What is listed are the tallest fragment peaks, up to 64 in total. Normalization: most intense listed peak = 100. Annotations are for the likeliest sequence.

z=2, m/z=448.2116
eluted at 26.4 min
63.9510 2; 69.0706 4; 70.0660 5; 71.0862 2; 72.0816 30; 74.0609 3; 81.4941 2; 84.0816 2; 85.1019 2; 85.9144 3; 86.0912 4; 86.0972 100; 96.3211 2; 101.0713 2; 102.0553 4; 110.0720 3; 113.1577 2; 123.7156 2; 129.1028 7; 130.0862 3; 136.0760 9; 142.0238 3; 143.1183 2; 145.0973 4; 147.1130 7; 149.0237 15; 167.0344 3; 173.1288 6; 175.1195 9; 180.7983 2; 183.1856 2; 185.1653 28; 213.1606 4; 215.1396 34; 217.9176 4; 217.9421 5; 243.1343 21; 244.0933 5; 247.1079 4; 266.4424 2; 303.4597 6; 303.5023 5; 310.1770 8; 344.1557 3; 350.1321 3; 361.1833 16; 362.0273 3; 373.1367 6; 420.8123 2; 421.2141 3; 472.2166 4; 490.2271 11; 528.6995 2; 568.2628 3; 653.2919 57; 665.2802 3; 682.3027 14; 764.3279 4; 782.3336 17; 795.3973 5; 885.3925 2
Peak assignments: 86.10 [imm L/I] | 102.06 [imm E] | 136.08 [imm Y] | 175.12 [y1] | 215.14 [a2] | 243.13 [b2] | 344.16 [y3-NH3] | 361.18 [y3] | 472.22 [y4-H2O] | 490.23 [y4] | 653.29 [y5] | 764.33 [y6-H2O] | 782.33 [y6]
Top hit: IEYEGER
Match confidence: 99%
PTMs: none | Error: +0.4 ppm | Matched intensity: 54% | Cleavages seen: 5 of 6 | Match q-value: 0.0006 | From protein: Serine/threonine-protein kinase polo (polo, P52304) | Residues: 173-179 | Neutral mass: 894.409 Da | Order taken from the database: G5-E6

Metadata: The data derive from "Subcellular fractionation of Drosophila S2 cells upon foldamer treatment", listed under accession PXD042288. The biological material was derived from Drosophila melanogaster. Sample details: material: cultured cells; medium: Schneider's Drosophila medium; time: 48 h. Digested with trypsin. MS instrument: Q Exactive HF | fragmentation: HCD.